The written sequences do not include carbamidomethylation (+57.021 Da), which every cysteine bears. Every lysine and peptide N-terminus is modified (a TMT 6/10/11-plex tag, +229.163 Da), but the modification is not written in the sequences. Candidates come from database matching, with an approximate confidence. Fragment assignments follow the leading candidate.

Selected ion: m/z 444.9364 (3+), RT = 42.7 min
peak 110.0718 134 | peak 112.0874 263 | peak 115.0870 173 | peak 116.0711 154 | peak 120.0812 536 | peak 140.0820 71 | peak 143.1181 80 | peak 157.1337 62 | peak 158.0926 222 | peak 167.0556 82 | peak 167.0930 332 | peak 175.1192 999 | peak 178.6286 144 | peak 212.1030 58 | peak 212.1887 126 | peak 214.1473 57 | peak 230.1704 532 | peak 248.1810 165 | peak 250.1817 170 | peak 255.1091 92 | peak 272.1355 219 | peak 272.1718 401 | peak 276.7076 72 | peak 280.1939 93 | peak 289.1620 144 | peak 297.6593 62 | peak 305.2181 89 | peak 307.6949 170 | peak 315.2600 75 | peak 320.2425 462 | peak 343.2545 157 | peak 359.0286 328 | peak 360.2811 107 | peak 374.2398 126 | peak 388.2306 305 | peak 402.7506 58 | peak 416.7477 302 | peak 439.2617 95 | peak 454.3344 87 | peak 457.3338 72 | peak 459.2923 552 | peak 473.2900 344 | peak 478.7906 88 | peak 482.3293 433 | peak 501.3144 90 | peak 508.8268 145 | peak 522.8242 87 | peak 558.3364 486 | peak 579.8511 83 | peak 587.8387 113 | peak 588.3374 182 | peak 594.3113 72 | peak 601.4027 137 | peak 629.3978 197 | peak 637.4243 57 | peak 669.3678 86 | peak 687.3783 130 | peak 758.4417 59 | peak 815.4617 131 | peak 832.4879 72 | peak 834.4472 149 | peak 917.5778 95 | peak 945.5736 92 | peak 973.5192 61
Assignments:
175.1192 y1
289.1620 y2
388.2306 y3
501.3144 y4
558.3364 y5
687.3783 y6
834.4472 y7
343.2545 b1
250.1817 b2++
832.4879 b5
416.7477 b5++
945.5736 b6
473.2900 b6++
522.8242 b7++
579.8511 b8++
158.0926 y1-NH3
272.1355 y2-NH3
669.3678 y6-H2O
973.5192 y8-NH3
482.3293 b2-NH3
629.3978 b3-NH3
758.4417 b4-NH3
815.4617 b5-NH3
315.2600 a1
917.5778 a6
439.2617 precursor-NH3+++
112.0874 R-NH3 immonium
120.0812 F immonium
230.1704 cleaved tag
Interpretation: LRFEGLVNR
Confidence: secure
Next best: none
PTMs: only the fixed ones
Elemental formula: C57[13C]4H102N17[15N]O15
Theoretical neutral mass: 1331.7877 Da
Error: -0.2 ppm
Explained intensity: 56%
Neutral mass: 1331.787 Da

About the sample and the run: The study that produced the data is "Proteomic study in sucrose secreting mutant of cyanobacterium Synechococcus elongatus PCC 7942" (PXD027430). Sample organism: Synechococcus elongatus PCC 7942 = FACHB-805. Proteomic analysis of a Synechococcus elongatus PCC 7942 strain engineered for inducible sucrose secretion, to see how sucrose export changes the proteome. Samples were TMT-labelled and pooled, so the single run holds several conditions mixed together. Experimental condition: strain: PCC 7942. Protease: trypsin. MS instrument: Q Exactive HF.